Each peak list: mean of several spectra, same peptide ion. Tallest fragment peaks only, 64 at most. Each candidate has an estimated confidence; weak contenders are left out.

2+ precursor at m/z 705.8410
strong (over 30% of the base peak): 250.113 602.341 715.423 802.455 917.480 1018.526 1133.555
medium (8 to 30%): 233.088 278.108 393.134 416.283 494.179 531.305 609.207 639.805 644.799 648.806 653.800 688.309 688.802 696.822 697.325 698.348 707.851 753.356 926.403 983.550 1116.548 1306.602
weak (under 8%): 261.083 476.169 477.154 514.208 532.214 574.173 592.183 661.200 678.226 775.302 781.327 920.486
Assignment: NYDTDSLADGIVK 99%
PTMs: none; Calculated mass: 1409.6674 Da; Bonds covered: 9 of 12
Annotation:
1133.555 → y(11)
1018.526 → y(10)
802.455 → y(8)
602.341 → y(6)
917.480 → y(9)
250.113 → a(2)
715.423 → y(7)
531.305 → y(5)
393.134 → b(3)
494.179 → b(4)
278.108 → b(2)
416.283 → y(4)
648.806 → y(12)^2
639.805 → y(12)-18^2
696.822 → parent-18^2
609.207 → b(5)
678.226 → b(6)-18
477.154 → b(4)-17
261.083 → b(2)-17
592.183 → b(5)-17
476.169 → b(4)-18

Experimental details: Sampled organism(s): Zea mays. Ions fragmented via CID.